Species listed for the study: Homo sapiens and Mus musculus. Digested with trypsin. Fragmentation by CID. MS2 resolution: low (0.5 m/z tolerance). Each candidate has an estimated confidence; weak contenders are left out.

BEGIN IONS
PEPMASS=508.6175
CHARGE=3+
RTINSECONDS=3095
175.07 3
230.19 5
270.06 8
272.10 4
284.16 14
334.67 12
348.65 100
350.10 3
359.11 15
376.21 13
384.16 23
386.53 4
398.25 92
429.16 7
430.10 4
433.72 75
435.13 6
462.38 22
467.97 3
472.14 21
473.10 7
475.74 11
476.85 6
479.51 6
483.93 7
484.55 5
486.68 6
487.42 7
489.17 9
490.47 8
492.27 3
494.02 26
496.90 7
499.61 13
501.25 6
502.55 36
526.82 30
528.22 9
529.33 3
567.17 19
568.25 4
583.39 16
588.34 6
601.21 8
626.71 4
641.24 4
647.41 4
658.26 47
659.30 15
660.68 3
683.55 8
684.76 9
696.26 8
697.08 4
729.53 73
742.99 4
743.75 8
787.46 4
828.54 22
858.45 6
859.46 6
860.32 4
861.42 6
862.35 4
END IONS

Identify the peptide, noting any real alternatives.
(+229.16)-VTHEVAGELSPR 0.99

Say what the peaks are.
175.07 [y1] | 272.10 [y2] | 284.16 [b3 2+] | 348.65 [b4 2+] | 359.11 [y3] | 398.25 [b5 2+] | 433.72 [b6 2+] | 462.38 [b7 2+] | 472.14 [y4] | 473.10 [y4 iso1] | 502.55 [precursor-H2O 3+] | 526.82 [b8 2+] | 567.17 [b3] | 568.25 [b3 iso1] | 583.39 [b9 2+] | 601.21 [y5] | 658.26 [y6] | 659.30 [y6 iso1] | 696.26 [b4] | 697.08 [b4 iso1] | 729.53 [y7] | 828.54 [y8]

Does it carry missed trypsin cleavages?
The peptide contains none.

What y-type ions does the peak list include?
y1, y2, y3, y4, y5, y6, y7 and y8.